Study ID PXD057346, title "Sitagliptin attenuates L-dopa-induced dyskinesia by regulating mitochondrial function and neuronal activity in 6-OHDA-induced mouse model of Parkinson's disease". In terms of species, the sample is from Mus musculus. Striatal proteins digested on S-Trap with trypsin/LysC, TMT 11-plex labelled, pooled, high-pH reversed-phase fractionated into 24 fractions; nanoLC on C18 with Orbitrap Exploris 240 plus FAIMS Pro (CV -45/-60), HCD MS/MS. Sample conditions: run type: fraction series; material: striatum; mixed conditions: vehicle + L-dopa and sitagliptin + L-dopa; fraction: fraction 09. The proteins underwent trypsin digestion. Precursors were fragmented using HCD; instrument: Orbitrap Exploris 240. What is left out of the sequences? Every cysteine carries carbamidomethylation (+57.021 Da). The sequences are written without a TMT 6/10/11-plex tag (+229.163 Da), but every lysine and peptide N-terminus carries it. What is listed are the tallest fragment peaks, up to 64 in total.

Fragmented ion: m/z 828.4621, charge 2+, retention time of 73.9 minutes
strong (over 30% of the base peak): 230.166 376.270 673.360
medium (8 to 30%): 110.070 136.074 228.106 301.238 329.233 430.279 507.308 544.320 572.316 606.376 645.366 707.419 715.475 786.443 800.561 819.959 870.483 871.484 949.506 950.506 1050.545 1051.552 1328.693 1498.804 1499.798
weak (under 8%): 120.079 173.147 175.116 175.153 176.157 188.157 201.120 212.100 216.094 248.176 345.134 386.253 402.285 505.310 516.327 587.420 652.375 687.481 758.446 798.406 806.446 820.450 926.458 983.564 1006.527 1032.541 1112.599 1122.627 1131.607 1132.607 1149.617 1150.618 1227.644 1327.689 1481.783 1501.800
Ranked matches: {"VTNELYTVMK": "99%"}
Elemental formula: C69[13C]8H128N14[15N]2O21S
Calculated mass: 1654.9370 Da
Bond coverage: 9 of 9
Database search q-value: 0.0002
Source protein: SLIT-ROBO Rho GTPase-activating protein 3 (Srgap3, Q812A2)
Location: 156-165
Fragment assignments: cleaved tag 230.166; b4 673.360; y1 376.270; b1 329.233; a1 301.238; y2 507.308; b5 786.443; y4 707.419; a4 645.366; y3 606.376; b6 M+1 950.506; b6 949.506; b3 544.320; y5 870.483; imm. Y 136.074; b7 1050.545; b2 430.279; a5 758.446; b7-H2O 1032.541; y6 983.564; internal-TNE 345.134; internal-TN 216.094; y7 1112.599; y9 1327.689; b8-H2O 1131.607; a3 516.327; b8 1149.617; a2 402.285; internal-TV 201.120